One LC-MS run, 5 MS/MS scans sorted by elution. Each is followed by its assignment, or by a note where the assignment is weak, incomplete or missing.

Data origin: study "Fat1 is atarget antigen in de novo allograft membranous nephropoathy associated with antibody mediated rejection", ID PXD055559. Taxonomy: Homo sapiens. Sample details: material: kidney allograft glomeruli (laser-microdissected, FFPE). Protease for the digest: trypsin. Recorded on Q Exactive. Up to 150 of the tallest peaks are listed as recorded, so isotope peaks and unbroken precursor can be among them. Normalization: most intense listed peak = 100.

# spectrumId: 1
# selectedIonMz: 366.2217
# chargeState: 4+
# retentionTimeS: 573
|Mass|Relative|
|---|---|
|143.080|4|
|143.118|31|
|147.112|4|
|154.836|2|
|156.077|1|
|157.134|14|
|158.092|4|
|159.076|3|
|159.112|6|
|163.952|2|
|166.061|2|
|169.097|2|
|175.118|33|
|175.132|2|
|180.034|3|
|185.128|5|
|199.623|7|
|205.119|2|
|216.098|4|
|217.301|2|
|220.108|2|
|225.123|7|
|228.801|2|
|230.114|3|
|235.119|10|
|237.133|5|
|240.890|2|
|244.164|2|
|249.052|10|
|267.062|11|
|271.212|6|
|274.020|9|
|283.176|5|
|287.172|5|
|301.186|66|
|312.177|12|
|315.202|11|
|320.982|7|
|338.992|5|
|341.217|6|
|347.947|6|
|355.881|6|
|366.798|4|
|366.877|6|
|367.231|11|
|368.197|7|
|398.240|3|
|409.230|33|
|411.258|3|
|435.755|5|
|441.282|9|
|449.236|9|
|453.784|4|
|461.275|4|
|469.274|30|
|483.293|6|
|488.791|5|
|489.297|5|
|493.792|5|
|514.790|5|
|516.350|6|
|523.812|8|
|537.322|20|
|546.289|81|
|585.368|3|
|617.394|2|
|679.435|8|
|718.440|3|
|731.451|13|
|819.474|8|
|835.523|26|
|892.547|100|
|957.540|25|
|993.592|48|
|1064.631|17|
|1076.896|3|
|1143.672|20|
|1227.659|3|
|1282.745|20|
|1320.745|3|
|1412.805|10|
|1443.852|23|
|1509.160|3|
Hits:
* K(+14.02)SAPATGGVK(+14.02)KPHR - 85%
* something else - 15%
Modified residues: methylation on K1 and methylation on K10
Theoretical neutral mass: 1460.8576 Da
Precursor error: +0.1 ppm
Share of listed intensity explained: 52%
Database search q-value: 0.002
Observed mass: 1460.858 Da
Identified fragments:
- 175.118: y1
- 312.177: y2
- 409.230: y3
- 205.119: y3^2
- 537.322: y4
- 679.435: y5
- 835.523: y7
- 892.547: y8
- 993.592: y9
- 1064.631: y10
- 301.186: b3
- 398.240: b4
- 199.623: b4^2
- 469.274: b5
- 158.092: y1-NH3
- 488.791: y9-NH3^2
- 523.812: y10-H2O^2
- 1143.672: y11-H2O
- 283.176: b3-H2O
- 441.282: a5
- 159.076: int(SA)
- 169.097: int(AP)
- 216.098: int(TGG)
- 230.114: int(ATG)
- 235.119: int(PH)
- 271.212: int(K(+14.02)K)
- 489.297: y9-NH3^2+i

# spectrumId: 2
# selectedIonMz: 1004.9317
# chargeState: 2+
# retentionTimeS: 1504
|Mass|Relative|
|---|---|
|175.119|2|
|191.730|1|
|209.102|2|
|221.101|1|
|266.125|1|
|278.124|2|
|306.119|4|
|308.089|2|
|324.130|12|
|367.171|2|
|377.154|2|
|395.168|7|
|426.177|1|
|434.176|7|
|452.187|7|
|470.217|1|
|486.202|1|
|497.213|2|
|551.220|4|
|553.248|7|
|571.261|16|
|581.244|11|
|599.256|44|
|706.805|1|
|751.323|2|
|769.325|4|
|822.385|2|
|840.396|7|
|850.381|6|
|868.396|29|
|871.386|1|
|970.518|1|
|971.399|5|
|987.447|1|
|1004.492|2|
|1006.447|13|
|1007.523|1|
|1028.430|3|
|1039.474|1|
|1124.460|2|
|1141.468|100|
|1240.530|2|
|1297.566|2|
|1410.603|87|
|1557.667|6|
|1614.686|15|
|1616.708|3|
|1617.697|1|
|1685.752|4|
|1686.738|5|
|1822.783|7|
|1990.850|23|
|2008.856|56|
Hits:
* EGHAGFP(+15.99)GVP(+15.99)GP(+15.99)P(+15.99)GHSC(+57.02)ER - 65%
* EGHAGFP(+15.99)GVP(+15.99)GPP(+15.99)GH(+15.99)SC(+57.02)ER - 5%
* something else - 30%
Observed mass: 2007.849 Da
Identified fragments, assuming the first:
- 175.119: y1
- 551.220: y4
- 971.399: y8
- 1028.430: y9
- 1141.468: y10
- 1240.530: y11
- 1297.566: y12
- 1410.603: y13
- 1557.667: y14
- 1614.686: y15
- 1685.752: y16
- 1822.783: y17
- 324.130: b3
- 395.168: b4
- 452.187: b5
- 599.256: b6
- 769.325: b8
- 868.396: b9
- 306.119: b3-H2O
- 377.154: b4-H2O
- 434.176: b5-H2O
- 581.244: b6-H2O
- 751.323: b8-H2O
- 850.381: b9-H2O
- 367.171: a4
- 571.261: a6
- 840.396: a9
- 2008.856: precursor
- 209.102: int(HA)
- 266.125: int(GHA)

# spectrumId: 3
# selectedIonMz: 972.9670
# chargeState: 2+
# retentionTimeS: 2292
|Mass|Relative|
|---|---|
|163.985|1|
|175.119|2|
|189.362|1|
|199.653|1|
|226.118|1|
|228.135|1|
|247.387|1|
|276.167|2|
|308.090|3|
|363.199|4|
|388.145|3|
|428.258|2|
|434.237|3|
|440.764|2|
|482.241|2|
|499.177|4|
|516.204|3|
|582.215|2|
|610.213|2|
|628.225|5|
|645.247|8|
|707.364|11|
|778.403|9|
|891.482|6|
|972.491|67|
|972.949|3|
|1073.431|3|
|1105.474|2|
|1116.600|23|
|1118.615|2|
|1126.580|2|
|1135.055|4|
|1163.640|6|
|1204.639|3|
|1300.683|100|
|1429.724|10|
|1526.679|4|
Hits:
* AN(+0.98)NSQEPSPQLASSVASTR - 55%
* ANN(+0.98)SQEPSPQLASSVASTR - 40%
Species: Homo sapiens
Observed mass: 1943.919 Da
Identified fragments, assuming the first:
- 175.119: y1
- 276.167: y2
- 363.199: y3
- 434.237: y4
- 707.364: y7
- 778.403: y8
- 891.482: y9
- 1116.600: y11
- 1300.683: y13
- 1429.724: y14
- 388.145: b4
- 516.204: b5
- 645.247: b6
- 499.177: b5-NH3
- 628.225: b6-NH3
- 226.118: int(PQ)

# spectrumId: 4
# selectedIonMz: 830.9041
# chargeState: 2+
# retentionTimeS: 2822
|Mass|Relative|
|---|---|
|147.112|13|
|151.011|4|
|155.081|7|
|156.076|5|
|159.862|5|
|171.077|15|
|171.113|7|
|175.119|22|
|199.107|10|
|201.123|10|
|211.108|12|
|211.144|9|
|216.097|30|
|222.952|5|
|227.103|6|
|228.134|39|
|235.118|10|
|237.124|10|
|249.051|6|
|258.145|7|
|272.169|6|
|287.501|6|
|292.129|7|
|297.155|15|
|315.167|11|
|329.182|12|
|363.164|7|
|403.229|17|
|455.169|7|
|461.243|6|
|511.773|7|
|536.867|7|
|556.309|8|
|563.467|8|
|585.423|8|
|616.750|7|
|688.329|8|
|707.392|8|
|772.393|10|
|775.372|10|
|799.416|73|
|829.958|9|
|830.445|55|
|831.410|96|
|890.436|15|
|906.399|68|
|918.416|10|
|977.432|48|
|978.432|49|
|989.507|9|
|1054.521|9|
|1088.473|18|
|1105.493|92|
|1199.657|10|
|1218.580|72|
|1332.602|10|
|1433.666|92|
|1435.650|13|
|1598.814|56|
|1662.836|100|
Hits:
* VQSQLQAMQEN(+0.98)VER - 90%
* VQSQLQAMQ(+0.98)ENVER - 10%
Modified residues: deamidation on N11
Theoretical neutral mass: 1659.7886 Da
Precursor error: +3.0 ppm
Share of listed intensity explained: 46%
Species: Homo sapiens
Observed mass: 1659.794 Da
Identified fragments, assuming the first:
- 175.119: y1
- 403.229: y3
- 906.399: y7
- 977.432: y8
- 1105.493: y9
- 1218.580: y10
- 1433.666: y12
- 228.134: b2
- 315.167: b3
- 556.309: b5
- 1088.473: y9-NH3
- 211.108: b2-NH3
- 297.155: b3-H2O
- 216.097: int(QS)
- 329.182: int(SQL)
- 978.432: y8+i

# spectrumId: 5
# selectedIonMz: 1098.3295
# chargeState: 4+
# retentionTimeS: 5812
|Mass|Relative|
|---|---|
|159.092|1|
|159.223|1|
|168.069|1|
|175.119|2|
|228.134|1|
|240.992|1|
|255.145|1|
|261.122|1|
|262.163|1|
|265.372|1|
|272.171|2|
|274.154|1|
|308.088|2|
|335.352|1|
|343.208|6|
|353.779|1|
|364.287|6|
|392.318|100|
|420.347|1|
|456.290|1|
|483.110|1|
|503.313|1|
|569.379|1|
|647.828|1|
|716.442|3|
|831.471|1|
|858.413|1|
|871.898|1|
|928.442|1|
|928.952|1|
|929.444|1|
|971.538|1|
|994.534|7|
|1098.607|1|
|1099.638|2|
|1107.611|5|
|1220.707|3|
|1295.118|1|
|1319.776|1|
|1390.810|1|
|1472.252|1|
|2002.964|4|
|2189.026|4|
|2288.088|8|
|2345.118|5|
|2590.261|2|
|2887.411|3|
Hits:
* (+57.02)-SFGSAVITHNFSNHWIFWVGPFIGGALAVLIYDFILAPR - 30%
* something else - 70%
Observed mass: 4389.289 Da
Identified fragments:
- 175.119: y1
- 272.171: y2
- 343.208: y3
- 456.290: y4
- 569.379: y5
- 716.442: y6
- 831.471: y7
- 994.534: y8
- 1107.611: y9
- 1220.707: y10
- 1319.776: y11
- 1390.810: y12
- 871.898: b15^2
- 928.442: b16^2
- 2002.964: b17
- 2189.026: b18
- 2288.088: b19
- 2345.118: b20
- 1295.118: b22^2
- 2887.411: b26
- 255.145: y2-NH3
- 228.134: int(IGG)
- 159.092: W immonium
- 928.952: b16^2+i